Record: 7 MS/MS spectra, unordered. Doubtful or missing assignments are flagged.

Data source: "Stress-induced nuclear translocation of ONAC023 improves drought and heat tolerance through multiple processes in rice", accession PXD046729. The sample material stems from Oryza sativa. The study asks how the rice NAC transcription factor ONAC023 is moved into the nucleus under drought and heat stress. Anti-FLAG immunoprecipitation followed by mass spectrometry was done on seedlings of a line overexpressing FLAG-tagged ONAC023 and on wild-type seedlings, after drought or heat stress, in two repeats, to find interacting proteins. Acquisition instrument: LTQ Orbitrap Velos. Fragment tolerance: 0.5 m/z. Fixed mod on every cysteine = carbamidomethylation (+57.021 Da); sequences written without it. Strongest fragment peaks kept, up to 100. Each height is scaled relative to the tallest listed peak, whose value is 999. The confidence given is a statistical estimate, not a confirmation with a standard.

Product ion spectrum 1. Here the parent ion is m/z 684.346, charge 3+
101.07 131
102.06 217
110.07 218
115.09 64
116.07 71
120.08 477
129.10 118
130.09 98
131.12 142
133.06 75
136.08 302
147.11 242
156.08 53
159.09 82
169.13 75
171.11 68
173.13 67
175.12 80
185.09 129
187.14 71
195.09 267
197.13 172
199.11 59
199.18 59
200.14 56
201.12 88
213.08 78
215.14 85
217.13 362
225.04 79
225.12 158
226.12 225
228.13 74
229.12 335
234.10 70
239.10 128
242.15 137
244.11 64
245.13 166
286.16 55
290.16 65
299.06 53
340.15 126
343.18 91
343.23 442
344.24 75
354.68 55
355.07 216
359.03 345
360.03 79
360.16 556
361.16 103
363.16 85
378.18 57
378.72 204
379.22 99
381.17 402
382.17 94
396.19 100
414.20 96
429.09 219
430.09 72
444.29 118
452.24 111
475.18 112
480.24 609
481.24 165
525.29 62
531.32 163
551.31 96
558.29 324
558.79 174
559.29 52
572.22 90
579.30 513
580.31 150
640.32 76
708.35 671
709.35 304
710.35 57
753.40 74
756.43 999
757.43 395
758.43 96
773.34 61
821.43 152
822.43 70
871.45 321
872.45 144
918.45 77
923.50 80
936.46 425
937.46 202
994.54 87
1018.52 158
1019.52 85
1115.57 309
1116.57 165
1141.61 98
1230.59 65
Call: GAPVIGPSEQLT[Phospho]LKQYNR, probability 0.95
Fragment assignments:
175.12 → y1
452.24 → y3
708.35 → y5
354.68 → y5^2+
821.43 → y6
1115.57 → y8
558.29 → y8^2+
129.10 → b2
226.12 → b3
936.46 → b10
525.29 → b11^2+
1230.59 → b12
918.45 → b10-H2O
101.07 → a2
136.08 → Imm-Y
709.35 → y5 13C
822.43 → y6 13C
937.46 → b10 13C
1116.57 → y8 13C

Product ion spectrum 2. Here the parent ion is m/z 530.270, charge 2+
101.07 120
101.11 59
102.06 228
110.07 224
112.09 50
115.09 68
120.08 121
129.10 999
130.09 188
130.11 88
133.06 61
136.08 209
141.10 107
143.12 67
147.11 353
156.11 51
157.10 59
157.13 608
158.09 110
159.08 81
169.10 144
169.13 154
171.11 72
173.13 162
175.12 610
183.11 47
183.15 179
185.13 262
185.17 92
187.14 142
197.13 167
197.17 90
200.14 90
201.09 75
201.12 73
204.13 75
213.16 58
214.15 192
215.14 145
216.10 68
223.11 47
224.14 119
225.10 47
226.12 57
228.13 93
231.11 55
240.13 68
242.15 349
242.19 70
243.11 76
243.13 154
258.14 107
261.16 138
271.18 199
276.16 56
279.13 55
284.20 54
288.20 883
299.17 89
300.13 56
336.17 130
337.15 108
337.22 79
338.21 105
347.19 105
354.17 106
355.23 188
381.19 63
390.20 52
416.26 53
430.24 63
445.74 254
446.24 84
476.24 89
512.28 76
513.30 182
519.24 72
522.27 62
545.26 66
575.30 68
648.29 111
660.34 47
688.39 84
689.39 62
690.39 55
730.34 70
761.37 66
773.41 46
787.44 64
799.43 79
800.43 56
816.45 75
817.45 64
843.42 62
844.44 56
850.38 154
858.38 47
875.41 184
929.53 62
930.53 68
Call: EISS[Phospho]FKLR, probability 0.80; else EIS[Phospho]SFKLR, probability 0.15
Localization is not certain.
Fragment assignments for the leading candidate:
175.12 → y1
288.20 → y2
416.26 → y3
730.34 → y5
930.53 → y7
157.13 → y1-H2O
271.18 → y2-NH3
799.43 → y6-H2O
787.44 → b7-H3PO4
102.06 → a1
120.08 → Imm-F

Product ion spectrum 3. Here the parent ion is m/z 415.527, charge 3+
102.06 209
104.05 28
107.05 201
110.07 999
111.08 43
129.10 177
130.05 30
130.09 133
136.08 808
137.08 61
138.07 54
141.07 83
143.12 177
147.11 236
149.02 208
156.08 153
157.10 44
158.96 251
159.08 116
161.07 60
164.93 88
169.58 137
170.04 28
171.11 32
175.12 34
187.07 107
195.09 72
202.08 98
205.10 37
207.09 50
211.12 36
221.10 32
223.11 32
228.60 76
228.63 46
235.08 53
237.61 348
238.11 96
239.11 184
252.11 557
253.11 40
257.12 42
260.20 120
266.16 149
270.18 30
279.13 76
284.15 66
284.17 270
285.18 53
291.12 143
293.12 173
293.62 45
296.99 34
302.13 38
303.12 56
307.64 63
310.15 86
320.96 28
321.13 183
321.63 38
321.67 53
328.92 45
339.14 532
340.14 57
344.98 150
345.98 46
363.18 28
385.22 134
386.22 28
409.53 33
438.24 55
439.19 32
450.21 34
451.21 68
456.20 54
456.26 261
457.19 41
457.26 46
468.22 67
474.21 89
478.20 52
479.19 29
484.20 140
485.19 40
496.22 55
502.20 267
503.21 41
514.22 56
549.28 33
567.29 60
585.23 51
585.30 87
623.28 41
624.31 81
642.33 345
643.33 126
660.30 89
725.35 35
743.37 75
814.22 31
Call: no peptide assigned

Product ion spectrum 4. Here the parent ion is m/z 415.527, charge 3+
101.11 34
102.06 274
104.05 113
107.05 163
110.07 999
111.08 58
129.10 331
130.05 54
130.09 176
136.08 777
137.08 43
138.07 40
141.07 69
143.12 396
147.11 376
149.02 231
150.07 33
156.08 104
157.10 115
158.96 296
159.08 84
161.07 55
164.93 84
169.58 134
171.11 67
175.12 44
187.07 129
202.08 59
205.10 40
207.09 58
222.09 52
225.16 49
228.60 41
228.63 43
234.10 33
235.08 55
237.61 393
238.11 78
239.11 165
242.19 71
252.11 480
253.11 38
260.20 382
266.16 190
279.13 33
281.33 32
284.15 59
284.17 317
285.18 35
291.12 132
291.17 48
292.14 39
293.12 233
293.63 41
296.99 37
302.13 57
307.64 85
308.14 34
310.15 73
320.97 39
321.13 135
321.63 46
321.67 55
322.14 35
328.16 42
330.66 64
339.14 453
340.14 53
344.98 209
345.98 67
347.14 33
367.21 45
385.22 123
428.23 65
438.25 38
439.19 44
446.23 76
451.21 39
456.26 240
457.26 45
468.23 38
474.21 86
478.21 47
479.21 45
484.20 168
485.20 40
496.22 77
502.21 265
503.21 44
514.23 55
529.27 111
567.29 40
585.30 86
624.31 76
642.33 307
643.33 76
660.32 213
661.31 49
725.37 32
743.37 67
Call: KHAVS[Phospho]S[Phospho]VDLK at M+1, probability 0.95
Fragment assignments:
147.11 → y1
260.20 → y2
474.21 → y4
237.61 → y4^2+
321.13 → y5^2+
266.16 → b2
129.10 → y1-H2O
456.26 → y4-H2O
585.30 → b5-H2O
293.12 → b5-H2O^2+
110.07 → Imm-H

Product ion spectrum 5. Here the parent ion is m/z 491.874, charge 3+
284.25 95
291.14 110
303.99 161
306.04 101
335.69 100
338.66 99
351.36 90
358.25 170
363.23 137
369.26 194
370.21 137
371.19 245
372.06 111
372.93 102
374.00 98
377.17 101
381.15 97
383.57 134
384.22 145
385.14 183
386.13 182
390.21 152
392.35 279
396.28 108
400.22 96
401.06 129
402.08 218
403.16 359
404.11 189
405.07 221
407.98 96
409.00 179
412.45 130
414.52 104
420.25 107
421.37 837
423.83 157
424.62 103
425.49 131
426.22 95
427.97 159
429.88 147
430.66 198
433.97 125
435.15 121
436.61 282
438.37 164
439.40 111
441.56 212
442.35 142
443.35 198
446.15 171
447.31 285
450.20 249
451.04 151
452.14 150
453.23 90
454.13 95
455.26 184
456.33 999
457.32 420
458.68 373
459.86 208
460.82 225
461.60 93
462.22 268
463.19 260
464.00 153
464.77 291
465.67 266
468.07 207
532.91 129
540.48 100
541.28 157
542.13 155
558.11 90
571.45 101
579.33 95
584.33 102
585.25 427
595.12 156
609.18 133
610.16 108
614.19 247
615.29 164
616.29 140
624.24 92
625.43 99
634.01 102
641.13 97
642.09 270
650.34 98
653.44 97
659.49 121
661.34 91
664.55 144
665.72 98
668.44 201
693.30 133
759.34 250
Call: none found

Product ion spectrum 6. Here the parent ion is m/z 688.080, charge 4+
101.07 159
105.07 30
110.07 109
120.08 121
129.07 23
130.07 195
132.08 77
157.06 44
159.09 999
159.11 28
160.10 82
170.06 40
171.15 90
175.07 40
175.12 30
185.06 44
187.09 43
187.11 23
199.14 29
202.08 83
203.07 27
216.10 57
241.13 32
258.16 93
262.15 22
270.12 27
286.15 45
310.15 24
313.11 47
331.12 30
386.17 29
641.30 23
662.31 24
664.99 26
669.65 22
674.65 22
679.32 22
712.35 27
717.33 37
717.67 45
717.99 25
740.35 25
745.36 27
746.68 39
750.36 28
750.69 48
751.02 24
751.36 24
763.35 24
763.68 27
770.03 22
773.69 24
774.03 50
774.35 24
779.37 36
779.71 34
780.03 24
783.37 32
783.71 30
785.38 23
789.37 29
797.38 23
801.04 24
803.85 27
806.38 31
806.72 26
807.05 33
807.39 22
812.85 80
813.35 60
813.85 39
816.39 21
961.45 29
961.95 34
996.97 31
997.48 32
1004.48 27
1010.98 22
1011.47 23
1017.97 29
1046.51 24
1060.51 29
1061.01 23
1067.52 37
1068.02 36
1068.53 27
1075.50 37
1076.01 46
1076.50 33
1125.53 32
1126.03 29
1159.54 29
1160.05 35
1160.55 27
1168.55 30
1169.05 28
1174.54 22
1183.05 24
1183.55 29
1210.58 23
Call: no reliable match

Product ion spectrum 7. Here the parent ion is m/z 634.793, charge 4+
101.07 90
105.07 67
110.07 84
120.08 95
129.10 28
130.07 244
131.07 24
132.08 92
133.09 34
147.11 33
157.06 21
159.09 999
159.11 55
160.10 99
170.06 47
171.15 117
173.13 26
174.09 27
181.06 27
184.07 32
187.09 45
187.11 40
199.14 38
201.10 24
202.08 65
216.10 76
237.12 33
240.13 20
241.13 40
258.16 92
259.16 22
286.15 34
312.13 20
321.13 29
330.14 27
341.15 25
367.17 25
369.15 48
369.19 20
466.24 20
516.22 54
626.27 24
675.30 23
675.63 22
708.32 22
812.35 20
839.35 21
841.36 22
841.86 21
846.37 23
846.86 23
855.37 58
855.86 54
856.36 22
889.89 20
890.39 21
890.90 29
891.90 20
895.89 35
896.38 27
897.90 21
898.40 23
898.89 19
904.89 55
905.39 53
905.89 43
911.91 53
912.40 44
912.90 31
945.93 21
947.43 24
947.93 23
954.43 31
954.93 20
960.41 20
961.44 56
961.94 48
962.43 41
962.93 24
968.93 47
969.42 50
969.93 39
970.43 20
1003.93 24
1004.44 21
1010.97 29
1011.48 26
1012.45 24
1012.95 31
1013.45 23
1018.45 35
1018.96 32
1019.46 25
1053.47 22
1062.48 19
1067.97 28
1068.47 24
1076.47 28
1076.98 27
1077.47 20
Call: not identified